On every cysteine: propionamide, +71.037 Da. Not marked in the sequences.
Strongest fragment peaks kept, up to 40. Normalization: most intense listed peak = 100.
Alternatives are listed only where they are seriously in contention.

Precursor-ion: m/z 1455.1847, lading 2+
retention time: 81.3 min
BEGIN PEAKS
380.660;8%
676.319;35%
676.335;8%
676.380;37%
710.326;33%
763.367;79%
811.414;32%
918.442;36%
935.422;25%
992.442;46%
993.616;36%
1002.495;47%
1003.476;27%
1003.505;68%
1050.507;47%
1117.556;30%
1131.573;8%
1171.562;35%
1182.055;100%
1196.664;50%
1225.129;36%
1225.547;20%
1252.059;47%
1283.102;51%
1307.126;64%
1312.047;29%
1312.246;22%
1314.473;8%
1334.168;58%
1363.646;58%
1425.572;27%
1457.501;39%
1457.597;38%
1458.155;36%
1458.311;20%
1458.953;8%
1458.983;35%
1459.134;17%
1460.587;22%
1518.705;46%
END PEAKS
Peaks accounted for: {"b7": 676.34, "b8 +S": 763.37, "b11 +PAA": 1002.50}
Possible peptides:
1. SPYSLGASPAAPAFGGSPASSMEDASEVIR (confidence 0.60)

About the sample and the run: Taxon: Homo sapiens. The sample: material: cerebral cortex; clinical group: chronic traumatic encephalopathy; extract: sarkosyl-insoluble fraction. Peptides were produced with trypsin as the protease. Instrument used: timsTOF Pro.